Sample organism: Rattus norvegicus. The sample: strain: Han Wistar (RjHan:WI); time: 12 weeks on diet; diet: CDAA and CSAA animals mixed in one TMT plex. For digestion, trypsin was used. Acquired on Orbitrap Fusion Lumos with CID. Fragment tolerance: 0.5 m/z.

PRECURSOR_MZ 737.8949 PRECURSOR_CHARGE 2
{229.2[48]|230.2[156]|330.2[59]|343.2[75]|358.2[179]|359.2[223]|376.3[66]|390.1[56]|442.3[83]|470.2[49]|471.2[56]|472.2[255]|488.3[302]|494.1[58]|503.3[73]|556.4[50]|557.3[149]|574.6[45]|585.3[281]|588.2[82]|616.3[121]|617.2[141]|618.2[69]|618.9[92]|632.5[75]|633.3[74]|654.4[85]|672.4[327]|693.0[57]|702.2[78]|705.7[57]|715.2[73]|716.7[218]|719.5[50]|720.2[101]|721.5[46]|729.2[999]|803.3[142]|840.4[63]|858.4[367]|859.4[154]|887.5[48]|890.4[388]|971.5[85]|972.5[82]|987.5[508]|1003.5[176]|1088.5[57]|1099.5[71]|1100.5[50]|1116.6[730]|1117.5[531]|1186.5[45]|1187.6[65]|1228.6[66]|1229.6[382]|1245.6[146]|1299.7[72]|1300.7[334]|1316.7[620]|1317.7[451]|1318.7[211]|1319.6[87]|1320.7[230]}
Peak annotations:
y2-NH3 229.2
a1 330.2
b1 358.2
y3 359.2
y4-H2O 470.2
y4-NH3 471.2
b2 472.2
y4 488.3
a3 557.3
b3 585.3
y5 617.2
y5 M+1 618.2
b4-H2O 654.4
b4 672.4
prec-H2O^2+ 729.2
y6 803.3
b5-H2O 840.4
b5 858.4
b5 M+1 859.4
y7 890.4
b6 987.5
y8 1003.5
a7 1088.5
b7 1116.6
y9 1117.5
b8 1229.6
b9 1300.7
Hits:
* [TMT6plex]-QNLSWEEIAR	very strong
Molecular formula: C62[13C]4H104N17[15N]O20
Bonds covered: 9 of 9
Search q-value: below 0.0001
Precursor neutral mass: 1473.775 Da
Order not shown by the fragments: none